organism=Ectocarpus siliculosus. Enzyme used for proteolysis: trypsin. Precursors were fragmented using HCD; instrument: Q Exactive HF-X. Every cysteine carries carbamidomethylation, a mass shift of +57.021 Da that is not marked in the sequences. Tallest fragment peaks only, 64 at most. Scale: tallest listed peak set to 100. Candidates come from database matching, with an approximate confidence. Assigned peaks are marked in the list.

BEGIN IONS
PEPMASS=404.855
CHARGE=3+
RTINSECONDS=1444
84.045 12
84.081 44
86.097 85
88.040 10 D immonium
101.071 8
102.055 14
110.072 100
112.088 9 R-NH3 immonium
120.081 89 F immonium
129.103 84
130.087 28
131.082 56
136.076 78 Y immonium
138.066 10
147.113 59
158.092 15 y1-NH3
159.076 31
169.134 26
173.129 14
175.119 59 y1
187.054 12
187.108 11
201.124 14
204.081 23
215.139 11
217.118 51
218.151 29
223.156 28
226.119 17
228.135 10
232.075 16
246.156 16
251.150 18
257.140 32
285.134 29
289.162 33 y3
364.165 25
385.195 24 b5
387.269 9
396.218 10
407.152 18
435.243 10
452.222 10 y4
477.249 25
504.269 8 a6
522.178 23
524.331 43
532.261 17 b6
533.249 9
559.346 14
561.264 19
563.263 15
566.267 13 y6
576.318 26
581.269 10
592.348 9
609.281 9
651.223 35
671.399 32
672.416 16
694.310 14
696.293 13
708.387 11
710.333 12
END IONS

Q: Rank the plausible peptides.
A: RGGGGFDGGYGGR
Est. probability: 99%

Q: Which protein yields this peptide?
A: Uncharacterized protein (Esi_0019_0152, D8LHB2), residues 148 to 160.

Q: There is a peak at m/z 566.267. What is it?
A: The signal at m/z 566.267 corresponds to y6, namely the last 6 residues (GGYGGR), charge 1+.

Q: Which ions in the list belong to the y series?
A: y1, y3, y4 and y6.